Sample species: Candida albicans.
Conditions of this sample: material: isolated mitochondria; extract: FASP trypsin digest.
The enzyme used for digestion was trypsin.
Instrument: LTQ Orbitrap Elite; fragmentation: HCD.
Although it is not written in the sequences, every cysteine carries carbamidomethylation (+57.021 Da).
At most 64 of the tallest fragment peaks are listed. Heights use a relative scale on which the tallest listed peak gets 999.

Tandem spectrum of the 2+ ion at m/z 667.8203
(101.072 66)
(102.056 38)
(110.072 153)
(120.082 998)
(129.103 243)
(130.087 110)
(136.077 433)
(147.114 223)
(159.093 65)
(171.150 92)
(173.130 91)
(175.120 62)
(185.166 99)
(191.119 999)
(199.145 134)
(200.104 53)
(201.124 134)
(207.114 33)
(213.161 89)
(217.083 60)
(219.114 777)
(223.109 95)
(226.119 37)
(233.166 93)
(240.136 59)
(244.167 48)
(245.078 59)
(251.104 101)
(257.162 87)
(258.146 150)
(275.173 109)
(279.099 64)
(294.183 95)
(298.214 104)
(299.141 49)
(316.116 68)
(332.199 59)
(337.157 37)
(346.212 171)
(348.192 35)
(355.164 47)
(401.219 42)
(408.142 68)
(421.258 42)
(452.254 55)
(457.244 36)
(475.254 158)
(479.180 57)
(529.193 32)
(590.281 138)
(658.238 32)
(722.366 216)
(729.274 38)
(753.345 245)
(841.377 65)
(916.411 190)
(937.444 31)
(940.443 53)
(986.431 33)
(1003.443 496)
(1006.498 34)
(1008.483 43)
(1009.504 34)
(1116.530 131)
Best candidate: AFISYYDEAQK
How sure: near certain
Close rivals: none found
Mods: none; Elemental formula: C62H87N13O20; Calculated mass: 1333.6190 Da; Error: +5.3 ppm; Matched intensity: 78%; Bond coverage: 9 of 10; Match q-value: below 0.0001; Source protein: V-type proton ATPase catalytic subunit A (TFP1, Q5AJB1); Species: Candida albicans; Stretches of unproven order: A1-F2
Matched peaks:
191.119,a2
120.082,immonium F
219.114,b2
1003.443,y8
136.077,immonium Y
753.345,y6
129.103,y1-H2O
147.114,y1
916.411,y7
346.212,y3
475.254,y4
258.146,y2-NH3
590.281,y5
201.124,int IS
1116.530,y9
130.087,y1-NH3
275.173,y2
251.104,int SY
223.109,int SY-CO
173.130,int IS-CO
257.162,y2-H2O
408.142,int YDE
316.116,int DEA
101.072,immonium Q
279.099,int YD
217.083,int DE-CO
332.199,b3
245.078,int DE
479.180,int YDEA
200.104,int AQ
401.219,b4-H2O
102.056,immonium E
457.244,y4-H2O
348.192,int FIS
529.193,int SYYD